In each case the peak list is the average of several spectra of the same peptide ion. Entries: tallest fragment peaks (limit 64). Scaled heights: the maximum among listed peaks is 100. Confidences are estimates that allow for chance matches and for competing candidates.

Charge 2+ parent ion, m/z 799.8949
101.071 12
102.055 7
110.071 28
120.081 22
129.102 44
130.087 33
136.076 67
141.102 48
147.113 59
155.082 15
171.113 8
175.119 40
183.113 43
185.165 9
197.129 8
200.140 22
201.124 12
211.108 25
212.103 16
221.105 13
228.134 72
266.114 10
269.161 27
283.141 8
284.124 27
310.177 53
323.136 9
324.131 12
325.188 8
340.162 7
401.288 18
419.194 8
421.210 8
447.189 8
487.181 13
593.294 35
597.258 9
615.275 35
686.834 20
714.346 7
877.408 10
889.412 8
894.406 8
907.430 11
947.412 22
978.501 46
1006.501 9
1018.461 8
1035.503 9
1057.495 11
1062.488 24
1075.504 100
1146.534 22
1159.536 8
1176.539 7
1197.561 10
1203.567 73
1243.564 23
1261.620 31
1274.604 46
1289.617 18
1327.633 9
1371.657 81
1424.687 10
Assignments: 147.113 y1 +K; 310.177 y2 +Y; 615.275 y5 +PGE[+21.9819]; 714.346 y6 +V; 877.408 y7 +Y; 1075.504 y9 +PT; 1203.567 y11 +GA; 1274.604 y12 +A; 1371.657 y13 +P; 228.134 b2 +IN; 325.188 b3 +P; 1289.617 b13; 129.102 y1-H2O; 130.087 y1-NH3; 1057.495 y9-H2O; 211.108 b2-NH3; 200.140 a2; 1261.620 a13; 155.082 PG internal; 197.129 VP internal; 212.103 NP internal; 283.141 NPA internal; 340.162 NPAG internal; 136.076 imm(Y)
First choice: INPAGAPTYVPGEYK with a sodium ion in place of a proton (+21.982 Da); the site is not settled
Reliability: confident
Other possibilities: none
Protein match: Trigger factor (tig, P0A850)
Residues: 84-98
Taxon: Escherichia coli

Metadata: The origin of the sample is Escherichia coli. Ions fragmented via HCD.